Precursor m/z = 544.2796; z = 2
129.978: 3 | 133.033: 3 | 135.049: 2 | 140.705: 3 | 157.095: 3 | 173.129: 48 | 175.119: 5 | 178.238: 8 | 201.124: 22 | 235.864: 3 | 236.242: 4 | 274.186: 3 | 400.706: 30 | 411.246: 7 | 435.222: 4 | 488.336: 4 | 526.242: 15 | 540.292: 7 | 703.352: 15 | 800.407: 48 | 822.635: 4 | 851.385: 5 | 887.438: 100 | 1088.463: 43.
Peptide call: TVSPYEHVR
Chance of being right: 0.99
Mods: none
Calculated monoisotopic mass: 1086.5458 Da
Intensity explained: 75%
Bond coverage: 7 of 8
Order taken from the database: T1-V2
Annotation: a2 at 173.129; y1 at 175.119; b2 at 201.124; y2 at 274.186; y6 2+ at 400.706; y3 at 411.246; y7-H2O 2+ at 435.222; y4 at 540.292; y5 at 703.352; y6 at 800.407; y7 at 887.438

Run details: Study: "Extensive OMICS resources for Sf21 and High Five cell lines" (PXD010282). Species in the dataset: Spodoptera frugiperda and Trichoplusia ni. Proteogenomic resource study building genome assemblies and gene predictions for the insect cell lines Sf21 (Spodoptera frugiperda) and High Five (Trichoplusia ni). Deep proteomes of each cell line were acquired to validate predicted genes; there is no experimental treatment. Sample details: strain: High Five; material: cells; extract: tryptic peptides, high pH reversed-phase prefractionated; method: MaxQuant Andromeda peak list, HCD FTMS. Proteins were proteolysed with trypsin. Where isotope peaks gave a fragment's charge, it was converted to its singly charged m/z.